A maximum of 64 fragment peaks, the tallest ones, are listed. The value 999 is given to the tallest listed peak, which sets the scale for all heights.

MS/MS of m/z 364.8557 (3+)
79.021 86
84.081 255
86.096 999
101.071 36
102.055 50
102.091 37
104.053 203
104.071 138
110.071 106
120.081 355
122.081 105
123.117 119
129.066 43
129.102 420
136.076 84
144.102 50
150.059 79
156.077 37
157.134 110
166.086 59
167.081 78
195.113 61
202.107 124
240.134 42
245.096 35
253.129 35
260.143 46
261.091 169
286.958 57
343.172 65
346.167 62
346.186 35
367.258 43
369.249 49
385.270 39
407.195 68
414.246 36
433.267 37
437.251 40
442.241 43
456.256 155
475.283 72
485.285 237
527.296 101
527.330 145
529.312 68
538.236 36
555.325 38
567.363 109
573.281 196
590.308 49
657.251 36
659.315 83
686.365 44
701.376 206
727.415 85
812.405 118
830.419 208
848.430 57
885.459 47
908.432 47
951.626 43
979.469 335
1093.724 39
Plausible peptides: {"LARDVMKEM": "confident"}
Chemical formula: C45H81N13O14S2; Precursor mass error: -1.3 ppm; Bonds covered: 6 of 8; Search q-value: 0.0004; Protein's organism: Homo sapiens; Neutral mass: 1091.545 Da; Order taken from the database: R3-D4, K7-E8
Ion assignments:
| m/z | ion |
|---|---|
| 150.059 | y1+ |
| 407.195 | y3+ |
| 538.236 | y4+ |
| 908.432 | y7+ |
| 979.469 | y8+ |
| 456.256 | b4+ |
| 555.325 | b5+ |
| 686.365 | b6+ |
| 261.091 | y2-H2O+ |
| 157.134 | a2+ |
| 527.330 | a5+ |
| 343.172 | ARD internal |
| 442.241 | ARDV internal |
| 84.081 | imm. K-NH3 |
| 86.096 | imm. L/I |
| 102.055 | imm. E |
| 104.053 | imm. M |

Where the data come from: Organisms in this study: Homo sapiens and Human immunodeficiency virus 1. The sample: strain: CD4.221-C*12:02; material: B lymphoblastoid cells; treatment: HIV-1 NL4-3 PolV472A infection; genotype: virus Pol V472A mutant; time: 3 days post infection; extract: HLA class I peptides (W6/32 immunoprecipitation); fraction: even fraction pool. Enzyme: none (no digestion step). Spectra were acquired on Q Exactive HF.